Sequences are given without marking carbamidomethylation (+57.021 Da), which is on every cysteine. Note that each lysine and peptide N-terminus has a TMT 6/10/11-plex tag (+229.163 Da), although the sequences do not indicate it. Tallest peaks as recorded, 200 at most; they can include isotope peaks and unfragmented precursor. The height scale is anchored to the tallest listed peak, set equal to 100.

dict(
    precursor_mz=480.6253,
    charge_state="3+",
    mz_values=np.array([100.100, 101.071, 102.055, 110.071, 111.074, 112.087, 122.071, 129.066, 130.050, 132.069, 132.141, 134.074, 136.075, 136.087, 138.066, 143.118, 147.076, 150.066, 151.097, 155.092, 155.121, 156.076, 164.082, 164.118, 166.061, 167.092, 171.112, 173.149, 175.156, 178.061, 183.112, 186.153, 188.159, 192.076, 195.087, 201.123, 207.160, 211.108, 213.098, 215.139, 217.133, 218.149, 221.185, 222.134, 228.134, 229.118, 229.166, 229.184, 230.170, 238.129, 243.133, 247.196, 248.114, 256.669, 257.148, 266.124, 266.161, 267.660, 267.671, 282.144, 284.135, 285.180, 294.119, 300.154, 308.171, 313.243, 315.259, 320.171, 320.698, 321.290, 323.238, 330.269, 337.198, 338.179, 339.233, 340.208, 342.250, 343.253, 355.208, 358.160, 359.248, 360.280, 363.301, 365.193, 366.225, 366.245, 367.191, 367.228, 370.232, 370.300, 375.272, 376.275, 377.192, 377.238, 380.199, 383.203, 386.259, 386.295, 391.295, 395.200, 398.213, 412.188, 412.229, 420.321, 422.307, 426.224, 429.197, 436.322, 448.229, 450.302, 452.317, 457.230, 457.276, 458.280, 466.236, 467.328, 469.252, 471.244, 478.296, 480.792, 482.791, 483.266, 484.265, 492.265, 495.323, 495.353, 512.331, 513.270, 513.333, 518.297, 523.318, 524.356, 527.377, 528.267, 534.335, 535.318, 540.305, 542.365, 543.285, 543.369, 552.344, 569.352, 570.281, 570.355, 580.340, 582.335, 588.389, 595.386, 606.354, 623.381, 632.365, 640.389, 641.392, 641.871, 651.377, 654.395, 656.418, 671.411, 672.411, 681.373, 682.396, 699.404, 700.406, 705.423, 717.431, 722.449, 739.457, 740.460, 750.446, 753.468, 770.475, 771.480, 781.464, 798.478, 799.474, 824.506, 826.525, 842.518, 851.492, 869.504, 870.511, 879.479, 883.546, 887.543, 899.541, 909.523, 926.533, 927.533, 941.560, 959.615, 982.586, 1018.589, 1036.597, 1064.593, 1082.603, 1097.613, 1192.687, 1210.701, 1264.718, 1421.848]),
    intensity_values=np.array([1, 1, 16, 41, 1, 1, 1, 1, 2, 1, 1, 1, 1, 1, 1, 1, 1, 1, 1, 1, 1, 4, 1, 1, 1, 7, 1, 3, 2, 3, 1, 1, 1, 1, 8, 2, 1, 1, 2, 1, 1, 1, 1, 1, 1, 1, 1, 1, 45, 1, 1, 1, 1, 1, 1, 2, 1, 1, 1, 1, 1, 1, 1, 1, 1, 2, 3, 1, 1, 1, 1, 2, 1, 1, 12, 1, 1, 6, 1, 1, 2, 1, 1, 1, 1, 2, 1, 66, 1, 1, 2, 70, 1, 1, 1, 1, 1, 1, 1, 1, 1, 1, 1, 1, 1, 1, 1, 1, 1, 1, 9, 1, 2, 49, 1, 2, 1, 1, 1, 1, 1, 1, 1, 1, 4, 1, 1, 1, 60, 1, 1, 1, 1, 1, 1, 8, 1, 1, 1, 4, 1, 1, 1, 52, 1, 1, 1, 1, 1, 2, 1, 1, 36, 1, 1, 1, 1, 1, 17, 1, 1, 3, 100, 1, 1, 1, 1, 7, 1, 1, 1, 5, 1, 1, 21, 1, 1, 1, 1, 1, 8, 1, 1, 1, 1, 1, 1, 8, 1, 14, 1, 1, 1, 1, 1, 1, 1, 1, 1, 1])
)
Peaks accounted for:
376.275 → y(1)
513.333 → y(2)
570.355 → y(3)
641.392 → y(4)
740.460 → y(5)
869.504 → y(6)
982.586 → y(7)
1097.613 → y(8)
343.253 → b(1)
458.280 → b(2)
700.406 → b(4)
799.474 → b(5)
870.511 → b(6)
927.533 → b(7)
1064.593 → b(8)
359.248 → y(1)-NH3
495.323 → y(2)-H2O
552.344 → y(3)-H2O
623.381 → y(4)-H2O
851.492 → y(6)-H2O
482.791 → y(7)-H2O++
540.305 → y(8)-H2O++
682.396 → b(4)-H2O
781.464 → b(5)-H2O
909.523 → b(7)-H2O
315.259 → a(1)
543.369 → a(3)
672.411 → a(4)
771.480 → a(5)
842.518 → a(6)
899.541 → a(7)
1036.597 → a(8)
101.071 → int(AG-CO)
129.066 → int(AG)
143.118 → int(VA-CO)
167.092 → int(GH-CO)
171.112 → int(VA)
195.087 → int(GH)
201.123 → int(DL-CO)
215.139 → int(LE-CO)
228.134 → int(VAG)
229.118 → int(DL)
243.133 → int(LE)
266.124 → int(AGH)
282.144 → int(EVA-H2O)
300.154 → int(EVA)
358.160 → int(DLE)
365.193 → int(VAGH)
457.230 → int(DLEV)
102.055 → Imm-E
110.071 → Imm-H
230.170 → tag ion
111.074 → Imm-H M+1
Matches:
  LDLEVAGHK	0.99
Mods: only the fixed ones
Formula: C59[13C]8H112N14[15N]2O18
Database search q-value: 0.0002
Protein: Polyribonucleotide nucleotidyltransferase (pnp, Q99UJ8)
Residues: 175-183
Residues the ladder does not order: none

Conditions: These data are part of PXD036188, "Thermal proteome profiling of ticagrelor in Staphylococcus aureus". Sampled organism(s): Staphylococcus aureus. Sample details: tmt mix: ticagrelor doses and temperatures (2D thermal proteome profiling). Digestion of the proteins employed trypsin. Instrument | Q Exactive.